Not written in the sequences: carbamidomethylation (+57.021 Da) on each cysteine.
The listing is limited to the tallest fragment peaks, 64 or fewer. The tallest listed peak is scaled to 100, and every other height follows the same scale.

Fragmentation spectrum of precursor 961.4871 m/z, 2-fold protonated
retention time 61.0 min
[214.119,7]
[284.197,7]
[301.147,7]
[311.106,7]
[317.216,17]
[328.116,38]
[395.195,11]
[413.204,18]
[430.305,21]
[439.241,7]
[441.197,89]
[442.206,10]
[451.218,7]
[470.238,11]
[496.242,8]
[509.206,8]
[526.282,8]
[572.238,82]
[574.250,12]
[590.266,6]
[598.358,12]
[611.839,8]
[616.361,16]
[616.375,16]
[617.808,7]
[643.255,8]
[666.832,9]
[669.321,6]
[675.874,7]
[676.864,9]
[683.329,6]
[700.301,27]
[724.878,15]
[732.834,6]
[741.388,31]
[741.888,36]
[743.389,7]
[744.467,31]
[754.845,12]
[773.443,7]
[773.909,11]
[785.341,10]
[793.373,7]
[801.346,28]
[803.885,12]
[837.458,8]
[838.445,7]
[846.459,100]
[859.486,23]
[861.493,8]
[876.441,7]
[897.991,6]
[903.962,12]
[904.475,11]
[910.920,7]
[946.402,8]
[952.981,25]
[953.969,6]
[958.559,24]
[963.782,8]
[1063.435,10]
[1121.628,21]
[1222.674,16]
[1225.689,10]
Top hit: DDPIMQTYVDKGELAVK
Conf.: 75%
Other candidates: none found
Measured neutral mass: 1920.960 Da
Interpreted peaks:
284.197,int(LAV)
317.216,y3+
328.116,b3+
413.204,a4+
430.305,y4+
441.197,b4+
572.238,b5+
598.358,y6-H2O+
611.839,y11++
616.361,y6+
675.874,y12++
700.301,b6+
741.388,y13++
741.888,y13++ 13C
744.467,y7+
801.346,b7+
837.458,y15-H2O++
846.459,y15++
859.486,y8+
903.962,y16++
946.402,b8-H2O+
952.981,precursor-NH3++
958.559,y9+
1121.628,y10+
1222.674,y11+

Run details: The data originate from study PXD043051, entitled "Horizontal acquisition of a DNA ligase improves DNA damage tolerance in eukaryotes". Sample source (organism): Adineta vaga. Experimental condition: material: whole animal soluble protein extract. Proteins were digested with trypsin. Analysis was carried out on timsTOF Pro.